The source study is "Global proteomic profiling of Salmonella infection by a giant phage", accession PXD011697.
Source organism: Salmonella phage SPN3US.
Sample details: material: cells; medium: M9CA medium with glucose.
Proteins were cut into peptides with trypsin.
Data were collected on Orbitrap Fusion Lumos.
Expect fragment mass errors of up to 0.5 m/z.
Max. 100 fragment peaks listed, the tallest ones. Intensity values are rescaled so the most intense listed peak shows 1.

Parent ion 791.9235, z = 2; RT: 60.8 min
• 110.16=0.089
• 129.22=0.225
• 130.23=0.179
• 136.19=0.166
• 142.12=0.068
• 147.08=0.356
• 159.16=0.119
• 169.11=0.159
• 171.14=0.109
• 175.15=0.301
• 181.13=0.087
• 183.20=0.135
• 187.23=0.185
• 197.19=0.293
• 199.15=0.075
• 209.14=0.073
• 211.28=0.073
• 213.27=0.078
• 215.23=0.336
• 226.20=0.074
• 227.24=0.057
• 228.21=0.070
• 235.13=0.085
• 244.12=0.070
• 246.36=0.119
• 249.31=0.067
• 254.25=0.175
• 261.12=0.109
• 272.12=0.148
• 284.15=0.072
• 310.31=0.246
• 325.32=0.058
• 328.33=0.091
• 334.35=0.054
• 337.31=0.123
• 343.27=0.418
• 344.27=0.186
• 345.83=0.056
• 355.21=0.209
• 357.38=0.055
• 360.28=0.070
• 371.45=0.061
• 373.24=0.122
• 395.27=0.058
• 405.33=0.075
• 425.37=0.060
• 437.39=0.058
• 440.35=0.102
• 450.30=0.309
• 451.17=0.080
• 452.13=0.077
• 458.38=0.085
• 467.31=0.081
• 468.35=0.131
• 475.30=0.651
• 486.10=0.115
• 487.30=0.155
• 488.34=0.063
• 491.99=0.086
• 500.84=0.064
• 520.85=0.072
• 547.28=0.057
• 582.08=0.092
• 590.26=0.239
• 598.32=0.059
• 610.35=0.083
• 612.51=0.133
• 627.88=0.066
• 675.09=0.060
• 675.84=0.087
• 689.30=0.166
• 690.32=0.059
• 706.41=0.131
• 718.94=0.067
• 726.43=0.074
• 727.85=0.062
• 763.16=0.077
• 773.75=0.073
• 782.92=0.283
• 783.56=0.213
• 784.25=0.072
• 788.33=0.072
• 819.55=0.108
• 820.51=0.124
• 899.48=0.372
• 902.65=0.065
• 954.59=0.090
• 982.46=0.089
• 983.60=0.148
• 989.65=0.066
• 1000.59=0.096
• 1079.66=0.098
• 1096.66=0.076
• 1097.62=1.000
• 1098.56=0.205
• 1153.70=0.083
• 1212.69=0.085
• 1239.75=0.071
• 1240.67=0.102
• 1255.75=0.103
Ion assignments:
y1 175.15
y5 475.30
y6 590.26
y7 689.30
y9 899.48
y9 2+ 450.30
y10 1000.59
y10 2+ 500.84
y11 1097.62
y13 1255.75
b2 215.23
b3 328.33
y2-H2O 272.12
b2-H2O 197.19
b3-H2O 310.31
b5-H2O 468.35
a2 187.23
a4 357.38
a5 458.38
prec-H2O 2+ 782.92
y7 isotope 690.32
y11 isotope 1098.56
Ranked matches:
* ITLGTPTPIVDGGADR: 99%
Formula: C68H115N19O24
Monoisotopic mass: 1581.8362 Da
Intensity explained: 40%
Protein: Virion structural protein (SPN3US_0141, G5DEN4)
Protein's organism: Salmonella phage